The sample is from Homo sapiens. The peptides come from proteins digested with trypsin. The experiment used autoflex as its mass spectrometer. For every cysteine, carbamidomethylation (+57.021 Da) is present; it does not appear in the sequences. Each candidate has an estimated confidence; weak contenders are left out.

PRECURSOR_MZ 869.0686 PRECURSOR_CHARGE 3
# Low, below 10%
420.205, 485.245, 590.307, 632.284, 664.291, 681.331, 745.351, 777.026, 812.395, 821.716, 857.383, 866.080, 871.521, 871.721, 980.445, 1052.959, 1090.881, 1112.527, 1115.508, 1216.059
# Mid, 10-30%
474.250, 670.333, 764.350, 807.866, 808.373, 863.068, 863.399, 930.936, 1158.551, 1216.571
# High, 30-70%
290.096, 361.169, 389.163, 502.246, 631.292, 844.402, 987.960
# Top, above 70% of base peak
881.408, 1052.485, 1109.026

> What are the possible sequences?
SSDVLENVFSSLTDDKYDVAMNR
Match probability: 99%

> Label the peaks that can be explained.
290.096 → b(3)
361.169 → a(4)
389.163 → b(4)
420.205 → y(3)
502.246 → b(5)
590.307 → y(5)
631.292 → b(6)
664.291 → y(11)(2+)
745.351 → b(7)
764.350 → y(13)(2+)
807.866 → y(14)(2+)
808.373 → y(14)(2+) M+1
844.402 → b(8)
863.068 → p-H2O(3+)
863.399 → p-NH3(3+)
881.408 → y(15)(2+)
930.936 → y(16)(2+)
987.960 → y(17)(2+)
1052.485 → y(18)(2+)
1109.026 → y(19)(2+)
1158.551 → y(20)(2+)
1216.059 → b(22)(2+)
1216.571 → b(22)(2+) M+1

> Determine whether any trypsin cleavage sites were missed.
The chain stayed uncut after K16, which makes 1.

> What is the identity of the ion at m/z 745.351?
m/z 745.351: b(7), the first 7 residues (SSDVLEN), charge 1+.